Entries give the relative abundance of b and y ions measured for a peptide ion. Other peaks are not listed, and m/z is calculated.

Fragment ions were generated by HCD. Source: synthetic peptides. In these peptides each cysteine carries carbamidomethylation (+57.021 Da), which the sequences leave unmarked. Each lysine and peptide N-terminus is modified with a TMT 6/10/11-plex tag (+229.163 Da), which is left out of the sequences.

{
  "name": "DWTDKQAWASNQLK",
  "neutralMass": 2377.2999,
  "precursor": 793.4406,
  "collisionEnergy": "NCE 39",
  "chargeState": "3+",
  "peakList": [[345.197, 98, "b1+"], [376.276, 100, "y1+"], [489.360, 50, "y2+"], [531.276, 27, "b2+"], [552.808, 18, "b5++"], [616.837, 73, "b6++"], [617.418, 15, "y3+"], [632.324, 13, "b3+"], [652.356, 60, "b7++"], [745.396, 38, "b8++"], [747.351, 91, "b4+"], [780.914, 22, "b9++"], [816.485, 22, "y10++"], [818.493, 38, "y5+"], [824.430, 10, "b10++"], [873.999, 6, "y11++"], [881.452, 11, "b11++"], [889.530, 38, "y6+"], [945.481, 8, "b12++"], [1104.609, 6, "b5+"], [1146.647, 12, "y8+"]]
}

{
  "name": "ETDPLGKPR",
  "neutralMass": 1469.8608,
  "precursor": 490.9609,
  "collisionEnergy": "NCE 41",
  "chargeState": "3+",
  "peakList": [[175.119, 9, "y1+"], [272.172, 6, "y2+"], [343.729, 1, "y4++"], [359.213, 10, "b1+"], [400.271, 4, "y5++"], [448.798, 100, "y6++"], [460.260, 7, "b2+"], [556.835, 1, "y8++"], [575.287, 74, "b3+"], [600.355, 3, "b7++"], [672.340, 2, "b4+"], [686.451, 5, "y4+"], [799.535, 4, "y5+"], [842.446, 1, "b6+"], [896.588, 5, "y6+"]]
}

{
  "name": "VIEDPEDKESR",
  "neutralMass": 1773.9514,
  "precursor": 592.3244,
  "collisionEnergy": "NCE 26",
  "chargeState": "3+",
  "peakList": [[262.151, 4, "y2+"], [374.729, 5, "y4++"], [432.243, 2, "y5++"], [545.291, 100, "y7++"], [602.804, 1, "y8++"], [686.392, 44, "b4+"], [723.867, 1, "y10++"], [757.411, 6, "b9++"], [800.927, 1, "b10++"], [1027.515, 1, "b7+"]]
}

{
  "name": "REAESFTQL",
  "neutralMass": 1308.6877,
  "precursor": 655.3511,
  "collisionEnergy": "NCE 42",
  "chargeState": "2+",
  "peakList": [[132.102, 28, "y1+"], [260.160, 11, "y2+"], [358.200, 72, "b4++"], [361.208, 4, "y3+"], [386.271, 25, "b1+"], [401.716, 100, "b5++"], [475.251, 58, "b6++"], [508.277, 5, "y4+"], [515.314, 14, "b2+"], [525.775, 37, "b7++"], [586.351, 9, "b3+"], [589.804, 22, "b8++"], [715.394, 43, "b4+"], [802.426, 50, "b5+"], [949.494, 28, "b6+"], [1050.542, 12, "b7+"], [1178.600, 4, "b8+"]]
}

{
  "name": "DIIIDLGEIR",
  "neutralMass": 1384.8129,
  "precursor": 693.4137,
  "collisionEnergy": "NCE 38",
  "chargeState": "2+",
  "peakList": [[175.119, 38, "y1+"], [288.203, 67, "y2+"], [345.197, 47, "b1+"], [458.281, 36, "b2+"], [474.267, 4, "y4+"], [571.365, 35, "b3+"], [587.351, 100, "y5+"], [684.449, 16, "b4+"], [702.378, 7, "y6+"], [799.476, 70, "b5+"], [815.462, 11, "y7+"], [912.560, 8, "b6+"], [928.546, 12, "y8+"], [969.582, 11, "b7+"], [1041.630, 14, "y9+"], [1098.624, 16, "b8+"]]
}

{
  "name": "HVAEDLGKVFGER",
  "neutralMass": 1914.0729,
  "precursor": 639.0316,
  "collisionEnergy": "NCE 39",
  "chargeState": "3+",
  "peakList": [[175.119, 54, "y1+"], [184.118, 2, "b1++"], [333.692, 3, "b4++"], [361.183, 5, "y3+"], [367.229, 51, "b1+"], [391.206, 11, "b5++"], [466.298, 25, "b2+"], [508.251, 7, "y4+"], [511.303, 7, "y7++"], [537.335, 10, "b3+"], [567.845, 100, "y8++"], [607.320, 4, "y5+"], [625.359, 17, "y9++"], [654.887, 20, "b8++"], [666.377, 12, "b4+"], [689.880, 5, "y10++"], [704.422, 13, "b9++"], [725.399, 27, "y11++"], [774.933, 38, "y12++"], [777.956, 4, "b10++"], [781.404, 44, "b5+"], [806.467, 7, "b11++"], [870.988, 22, "b12++"], [894.488, 4, "b6+"], [1021.599, 3, "y7+"], [1134.683, 5, "y8+"], [1449.790, 6, "y11+"], [1548.858, 3, "y12+"]]
}

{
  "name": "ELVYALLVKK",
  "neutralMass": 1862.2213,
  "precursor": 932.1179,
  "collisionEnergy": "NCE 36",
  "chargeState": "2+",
  "peakList": [[359.213, 80, "b1+"], [376.276, 39, "y1+"], [472.297, 94, "b2+"], [529.889, 6, "y5++"], [565.407, 7, "y6++"], [571.365, 100, "b3+"], [646.939, 13, "y7++"], [696.473, 5, "y8++"], [733.534, 58, "y2+"], [734.429, 53, "b4+"], [744.484, 18, "b9++"], [753.015, 15, "y9++"], [805.466, 56, "b5+"], [832.602, 44, "y3+"], [918.550, 45, "b6+"], [945.686, 41, "y4+"], [1031.634, 28, "b7+"], [1058.770, 29, "y5+"], [1129.807, 33, "y6+"], [1130.702, 16, "b8+"], [1292.871, 38, "y7+"], [1391.939, 13, "y8+"], [1487.960, 5, "b9+"], [1505.023, 8, "y9+"]]
}

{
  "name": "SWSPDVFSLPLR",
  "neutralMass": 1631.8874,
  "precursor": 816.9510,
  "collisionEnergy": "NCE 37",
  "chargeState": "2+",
  "peakList": [[175.119, 63, "y1+"], [288.203, 4, "y2+"], [317.202, 81, "b1+"], [385.256, 37, "y3+"], [498.340, 12, "y4+"], [503.282, 44, "b2+"], [585.372, 11, "y5+"], [590.314, 62, "b3+"], [732.440, 14, "y6+"], [802.393, 94, "b5+"], [831.509, 100, "y7+"], [901.462, 34, "b6+"], [946.536, 6, "y8+"], [1043.588, 46, "y9+"], [1048.530, 14, "b7+"], [1130.620, 28, "y10+"], [1135.562, 23, "b8+"], [1248.646, 11, "b9+"], [1316.700, 21, "y11+"], [1458.783, 10, "b11+"]]
}

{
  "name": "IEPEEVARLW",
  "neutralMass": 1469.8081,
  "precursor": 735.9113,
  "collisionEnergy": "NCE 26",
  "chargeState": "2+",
  "peakList": [[205.097, 8, "y1+"], [318.181, 9, "y2+"], [343.254, 42, "b1+"], [472.297, 100, "b2+"], [545.319, 4, "y4+"], [577.324, 63, "b8++"], [633.866, 39, "b9++"], [644.388, 26, "y5+"], [698.392, 20, "b4+"], [773.430, 19, "y6+"], [827.435, 40, "b5+"], [926.503, 16, "b6+"], [997.540, 7, "b7+"], [999.526, 74, "y8+"], [1128.568, 38, "y9+"]]
}